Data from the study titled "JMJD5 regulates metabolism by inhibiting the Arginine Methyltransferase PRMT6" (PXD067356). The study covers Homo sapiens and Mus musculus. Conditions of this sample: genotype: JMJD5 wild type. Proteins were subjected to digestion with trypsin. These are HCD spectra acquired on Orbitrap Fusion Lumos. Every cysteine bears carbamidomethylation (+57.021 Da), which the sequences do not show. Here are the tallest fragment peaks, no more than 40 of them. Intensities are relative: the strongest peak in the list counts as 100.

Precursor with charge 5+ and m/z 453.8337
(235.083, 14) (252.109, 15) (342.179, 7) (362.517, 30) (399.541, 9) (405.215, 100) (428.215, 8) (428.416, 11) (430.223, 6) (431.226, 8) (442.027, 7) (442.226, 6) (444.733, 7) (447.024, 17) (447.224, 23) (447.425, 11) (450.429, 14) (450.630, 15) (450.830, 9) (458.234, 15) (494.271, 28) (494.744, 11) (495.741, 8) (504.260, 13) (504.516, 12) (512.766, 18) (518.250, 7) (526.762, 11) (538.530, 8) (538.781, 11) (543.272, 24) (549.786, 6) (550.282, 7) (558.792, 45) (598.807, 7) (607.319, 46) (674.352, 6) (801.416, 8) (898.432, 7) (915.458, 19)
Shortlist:
1. NHVFRFNHPEQARAEREK (0.90)
Modifications: none
Formula: C98H149N35O28
Calculated mass: 2264.1311 Da
Precursor mass error: +0.4 ppm
Intensity explained: 59%
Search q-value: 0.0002
Measured neutral mass: 2264.132 Da
Labelled peaks: 494.271 = y8²⁺; 558.792 = y9²⁺; 607.319 = y10²⁺; 405.215 = y10³⁺; 252.109 = b2; 801.416 = b6; 915.458 = b7; 458.234 = b7²⁺; 526.762 = b8²⁺; 549.786 = y9-H2O²⁺; 550.282 = y9-NH3²⁺; 598.807 = y10-NH3²⁺; 235.083 = b2-NH3; 898.432 = b7-NH3; 518.250 = b8-NH3²⁺; 450.429 = p-NH3⁵⁺; 450.630 = p-NH3⁵⁺ 13C; 450.830 = p-NH3⁵⁺ 13C2